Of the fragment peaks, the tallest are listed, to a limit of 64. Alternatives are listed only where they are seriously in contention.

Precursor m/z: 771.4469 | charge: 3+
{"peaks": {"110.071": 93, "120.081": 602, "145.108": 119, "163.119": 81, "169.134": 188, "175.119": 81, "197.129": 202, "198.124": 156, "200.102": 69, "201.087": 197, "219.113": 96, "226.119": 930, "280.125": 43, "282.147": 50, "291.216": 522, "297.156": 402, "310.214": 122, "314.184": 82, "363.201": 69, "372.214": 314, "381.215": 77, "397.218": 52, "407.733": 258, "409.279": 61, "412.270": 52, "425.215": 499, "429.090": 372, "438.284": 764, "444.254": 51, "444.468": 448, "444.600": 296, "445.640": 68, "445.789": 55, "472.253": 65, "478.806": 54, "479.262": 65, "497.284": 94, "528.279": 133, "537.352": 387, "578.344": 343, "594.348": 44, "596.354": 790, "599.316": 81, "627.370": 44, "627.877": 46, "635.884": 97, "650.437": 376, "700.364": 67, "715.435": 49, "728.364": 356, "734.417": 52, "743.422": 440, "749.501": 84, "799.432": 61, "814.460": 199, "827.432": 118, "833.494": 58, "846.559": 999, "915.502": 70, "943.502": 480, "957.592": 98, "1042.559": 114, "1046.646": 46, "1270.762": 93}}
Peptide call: [+144.1021]-APPSVFAEVPQAQPVLVFK[+144.1021] 99%
Monoisotopic mass: 2311.3184 Da
Precursor error: +0.2 ppm
Bond coverage: 12 of 18
Measured neutral mass: 2311.319 Da
Residues the ladder does not order: A1-S4, P10-Q13
Labelled peaks: 120.08 imm F; 169.13 int. VP-CO; 197.13 int. VP; 198.12 int. PQ-CO; 200.10 int. QA; 201.09 int. AE; 219.11 int. FA; 226.12 int. PQ; 282.15 int. PPS; 291.22 y1; 297.16 int. PQA; 310.21 int. PVL; 381.22 int. PPSV; 409.28 int. PVLV; 425.22 int. PQAQ; 438.28 y2; 497.28 b4; 528.28 int. PPSVF; 537.35 y3; 578.34 b5-H2O; 596.35 b5; 599.32 int. PPSVFA; 627.37 y10-NH3 2+; 627.88 y10-NH3 2+ iso1; 635.88 y10 2+; 650.44 y4; 743.42 b6; 749.50 y5; 814.46 b7; 846.56 y6; 915.50 a8; 943.50 b8; 957.59 y7-NH3; 1270.76 y10

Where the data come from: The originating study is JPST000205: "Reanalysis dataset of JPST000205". The sample is from Homo sapiens. Sample details: strain: HCT116; material: cells; health: colorectal cancer; itraq mix: metastatic clone (116, 117) vs non-metastatic parent clone (114, 115). Cleavage enzyme: trypsin. Data were collected on LTQ Orbitrap Velos.